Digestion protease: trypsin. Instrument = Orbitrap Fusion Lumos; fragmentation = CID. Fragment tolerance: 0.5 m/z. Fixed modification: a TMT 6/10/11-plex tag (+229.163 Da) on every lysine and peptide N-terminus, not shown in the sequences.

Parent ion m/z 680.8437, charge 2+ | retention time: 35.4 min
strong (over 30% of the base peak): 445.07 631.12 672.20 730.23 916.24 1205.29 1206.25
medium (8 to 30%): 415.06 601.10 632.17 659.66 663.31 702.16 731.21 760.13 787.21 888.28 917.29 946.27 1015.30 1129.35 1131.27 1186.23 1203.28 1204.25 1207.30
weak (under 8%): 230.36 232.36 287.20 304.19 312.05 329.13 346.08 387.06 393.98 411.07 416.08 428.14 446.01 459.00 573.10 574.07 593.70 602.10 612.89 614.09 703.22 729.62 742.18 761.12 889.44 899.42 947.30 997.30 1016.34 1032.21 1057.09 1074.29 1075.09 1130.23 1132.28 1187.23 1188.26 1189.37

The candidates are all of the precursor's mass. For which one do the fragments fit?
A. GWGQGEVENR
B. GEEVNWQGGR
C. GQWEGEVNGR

C.

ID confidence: 99%
Matched peaks: 346.08 [y3]; 445.07 [y4]; 631.12 [y6]; 760.13 [y7]; 946.27 [y8]; 1074.29 [y9]; 415.06 [b2]; 601.10 [b3]; 730.23 [b4]; 787.21 [b5]; 916.24 [b6]; 1015.30 [b7]; 1129.35 [b8]; 428.14 [y4-NH3]; 614.09 [y6-NH3]; 742.18 [y7-H2O]; 997.30 [b7-H2O]; 387.06 [a2]; 573.10 [a3]; 702.16 [a4]; 888.28 [a6]; 416.08 [b2 iso1]; 446.01 [y4 iso1]; 602.10 [b3 iso1]; 632.17 [y6 iso1]; 731.21 [b4 iso1]; 761.12 [y7 iso1]; 917.29 [b6 iso1]; 947.30 [y8 iso1]; 1016.34 [b7 iso1]; 1075.09 [y9 iso1]; 1130.23 [b8 iso1]